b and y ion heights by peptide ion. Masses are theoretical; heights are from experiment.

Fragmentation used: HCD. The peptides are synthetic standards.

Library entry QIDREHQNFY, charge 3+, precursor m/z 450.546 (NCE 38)
182.081 95 y1
329.150 10 y2
390.193 100 b6(2+)
454.223 28 b7(2+)
511.244 15 b8(2+)
513.278 11 b4
642.321 23 b5
779.379 69 b6
907.438 5 b7
1021.481 5 b8

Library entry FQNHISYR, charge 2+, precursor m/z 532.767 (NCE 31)
175.119 16 y1
276.134 37 b2
338.182 26 y2
390.177 8 b3
395.204 25 y6(2+)
425.214 61 y3
459.233 11 y7(2+)
527.236 14 b4
538.298 59 y4
640.320 7 b5
675.357 48 y5
727.352 2 b6
789.400 100 y6
917.459 7 y7

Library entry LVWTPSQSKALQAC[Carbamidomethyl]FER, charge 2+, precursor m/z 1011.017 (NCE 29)
175.119 12 y1
213.160 12 b2
399.239 19 b3
500.287 23 b4
611.261 4 y4
682.298 12 y5
712.851 8 y12(2+)
761.378 100 y13(2+)
810.356 15 y6
811.901 50 y14(2+)
904.941 42 y15(2+)
923.440 15 y7
954.475 8 y16(2+)
994.477 27 y8
1122.572 12 y9
1209.604 19 y10
1337.663 4 y11
1424.695 8 y12
1521.748 96 y13
1622.796 15 y14
1808.875 4 y15

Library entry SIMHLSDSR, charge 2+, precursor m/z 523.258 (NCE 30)
175.119 4 y1
201.123 26 b2
262.151 100 y2
332.164 2 b3
357.680 56 y6(2+)
377.178 3 y3
423.200 61 y7(2+)
464.210 31 y4
469.223 20 b4
479.742 4 y8(2+)
577.294 49 y5
582.307 12 b5
669.339 2 b6
714.353 40 y6
784.366 22 b7
845.393 32 y7

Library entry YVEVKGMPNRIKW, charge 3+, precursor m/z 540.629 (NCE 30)
205.097 24 y1
263.139 44 b2
333.192 8 y2
392.182 21 b3
407.240 16 y6(2+)
446.276 1 y3
472.760 1 y7(2+)
491.250 3 b4
501.271 10 y8(2+)
565.319 44 y9(2+)
587.805 3 b10(2+)
602.377 2 y4
614.853 30 y10(2+)
644.348 4 b11(2+)
676.366 2 b6
679.374 100 y11(2+)
708.395 15 b12(2+)
716.420 3 y5
728.908 35 y12(2+)
807.407 3 b7
813.473 28 y6
944.513 3 y7
1001.535 15 y8
1129.630 3 y9

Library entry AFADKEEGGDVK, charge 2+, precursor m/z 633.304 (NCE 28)
147.113 29 y1
219.113 40 b2
246.181 100 y2
290.150 11 b3
361.208 2 y3
405.177 13 b4
418.230 2 y4
431.219 9 y8(2+)
475.251 14 y5
488.733 13 y9(2+)
510.717 4 b10(2+)
524.251 65 y10(2+)
533.272 5 b5
597.786 36 y11(2+)
604.294 15 y6
662.314 12 b6
733.336 30 y7
791.357 10 b7
848.378 2 b8
861.431 21 y8
905.400 2 b9
976.458 24 y9
1020.427 74 b10
1047.495 39 y10
1119.495 15 b11

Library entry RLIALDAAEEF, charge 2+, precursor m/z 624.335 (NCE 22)
166.086 58 y1
270.192 2 b2
295.129 33 y2
377.235 16 b7(2+)
383.277 8 b3
412.753 33 b8(2+)
424.171 9 y3
454.314 5 b4
477.274 50 b9(2+)
495.209 4 y4
541.796 34 b10(2+)
566.246 3 y5
567.398 22 b5
681.273 4 y6
682.425 12 b6
753.462 35 b7
794.357 2 y7
824.499 58 b8
865.394 2 y8
953.541 100 b9
1082.584 49 b10

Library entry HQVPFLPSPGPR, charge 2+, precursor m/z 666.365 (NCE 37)
175.119 2 y1
266.125 42 b2
365.193 17 b3
426.246 5 y4
610.331 16 y6
723.415 4 y7
870.483 4 y8
967.536 100 y9
1066.604 35 y10
1194.663 9 y11

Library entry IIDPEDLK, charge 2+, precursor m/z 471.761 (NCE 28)
147.113 2 y1
227.175 25 b2
260.197 11 y2
301.163 2 y5(2+)
342.202 10 b3
375.224 4 y3
439.255 2 b4
504.266 2 y4
601.319 78 y5
716.346 100 y6
829.430 28 y7

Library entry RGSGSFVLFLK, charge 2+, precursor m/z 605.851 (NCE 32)
147.113 52 y1
260.197 42 y2
346.180 21 b7(2+)
402.722 21 b8(2+)
407.265 23 y3
445.215 1 b5
476.256 5 b9(2+)
520.349 9 y4
532.798 1 b10(2+)
592.284 22 b6
691.352 64 b7
804.436 100 b8
951.505 80 b9
1054.593 2 y10
1064.589 31 b10

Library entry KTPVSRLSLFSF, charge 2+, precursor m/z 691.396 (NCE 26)
166.086 11 y1
230.150 32 b2
253.118 21 y2
565.340 21 b10(2+)
576.824 37 y10(2+)
608.856 16 b11(2+)
627.348 11 y11(2+)
669.404 5 b6
956.520 5 y8
1152.641 100 y10
1253.689 11 y11

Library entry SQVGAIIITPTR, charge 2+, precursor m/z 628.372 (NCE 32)
175.119 3 y1
216.098 100 b2
315.166 12 b3
372.188 4 b4
373.219 13 y3
443.225 10 b5
474.267 21 y4
556.309 5 b6
587.351 32 y5
669.393 2 b7
700.435 54 y6
813.519 32 y7
884.556 12 y8
941.578 65 y9
1040.646 40 y10

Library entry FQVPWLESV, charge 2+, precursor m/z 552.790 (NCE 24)
118.086 33 y1
205.118 100 y2
276.134 66 b2
334.161 15 y3
375.203 46 b3
658.335 16 b5
730.377 52 y6
771.419 56 b6
900.461 43 b7
987.493 21 b8

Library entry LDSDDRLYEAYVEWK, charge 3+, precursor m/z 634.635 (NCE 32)
147.113 55 y1
229.118 44 b2
333.192 84 y2
462.235 23 y3
554.251 3 b9(2+)
561.303 22 y4
671.302 5 b11(2+)
678.851 13 y10(2+)
702.305 6 b6
724.366 15 y5
736.364 43 y11(2+)
793.878 12 y12(2+)
795.404 22 y6
815.389 8 b7
837.394 99 y13(2+)
894.907 100 y14(2+)
924.446 14 y7
978.453 5 b8
1087.510 5 y8
1107.495 5 b9
1178.532 7 b10
1341.596 26 b11